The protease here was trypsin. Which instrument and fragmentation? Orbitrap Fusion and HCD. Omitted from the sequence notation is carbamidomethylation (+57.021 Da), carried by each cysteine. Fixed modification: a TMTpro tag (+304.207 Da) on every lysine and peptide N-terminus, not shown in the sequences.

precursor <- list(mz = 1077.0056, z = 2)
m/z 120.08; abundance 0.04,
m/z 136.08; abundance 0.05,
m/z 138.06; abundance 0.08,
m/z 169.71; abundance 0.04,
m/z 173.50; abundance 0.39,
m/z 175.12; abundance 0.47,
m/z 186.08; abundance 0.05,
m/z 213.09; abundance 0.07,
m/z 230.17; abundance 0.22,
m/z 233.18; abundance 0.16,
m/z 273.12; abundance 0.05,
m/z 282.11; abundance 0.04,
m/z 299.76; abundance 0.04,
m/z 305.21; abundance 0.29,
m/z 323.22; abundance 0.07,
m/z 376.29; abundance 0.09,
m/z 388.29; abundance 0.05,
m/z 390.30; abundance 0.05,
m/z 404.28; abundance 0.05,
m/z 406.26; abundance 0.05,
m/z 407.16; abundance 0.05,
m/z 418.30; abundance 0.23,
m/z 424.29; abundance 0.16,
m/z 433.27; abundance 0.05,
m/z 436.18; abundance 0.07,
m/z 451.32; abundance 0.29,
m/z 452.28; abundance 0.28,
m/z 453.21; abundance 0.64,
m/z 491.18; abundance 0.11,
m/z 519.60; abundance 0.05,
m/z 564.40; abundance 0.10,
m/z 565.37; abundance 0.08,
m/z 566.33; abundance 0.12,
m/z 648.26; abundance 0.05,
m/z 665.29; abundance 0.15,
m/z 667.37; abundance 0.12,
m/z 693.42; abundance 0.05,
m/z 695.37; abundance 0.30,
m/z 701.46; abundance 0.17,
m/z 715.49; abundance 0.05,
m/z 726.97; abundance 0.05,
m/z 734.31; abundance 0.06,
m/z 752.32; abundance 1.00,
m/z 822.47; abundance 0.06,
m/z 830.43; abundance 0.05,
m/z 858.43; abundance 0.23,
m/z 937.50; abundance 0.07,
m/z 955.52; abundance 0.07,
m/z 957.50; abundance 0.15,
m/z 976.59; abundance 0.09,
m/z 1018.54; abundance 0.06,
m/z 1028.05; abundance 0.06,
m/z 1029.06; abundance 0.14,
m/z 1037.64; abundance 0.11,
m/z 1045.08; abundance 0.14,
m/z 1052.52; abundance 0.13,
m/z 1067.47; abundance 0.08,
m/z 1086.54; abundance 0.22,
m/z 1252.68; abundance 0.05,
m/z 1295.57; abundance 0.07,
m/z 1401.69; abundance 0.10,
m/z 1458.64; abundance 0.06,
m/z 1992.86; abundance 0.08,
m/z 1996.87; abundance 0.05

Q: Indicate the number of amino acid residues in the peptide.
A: The peptide has 15 residues.

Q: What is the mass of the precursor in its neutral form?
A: 2151.997 Da, from (m/z − 1.00728) × 2.

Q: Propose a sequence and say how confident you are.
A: FNEYVEVTDSPDYDR - firm

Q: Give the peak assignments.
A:
  120.08 Imm-F
  136.08 Imm-Y
  175.12 y1
  213.09 int. PD
  273.12 y2-17
  305.21 cleaved tag
  407.16 int. NEY
  424.29 a1
  436.18 y3-17
  452.28 b1
  453.21 y3
  491.18 int. PDYD
  566.33 b2
  648.26 y5-17
  665.29 y5
  667.37 a3
  695.37 b3
  734.31 y6-18
  752.32 y6
  830.43 a4
  858.43 b4
  957.50 b5
  1067.47 y9
  1086.54 b6
  1295.57 y11
  1401.69 b9
  1458.64 y12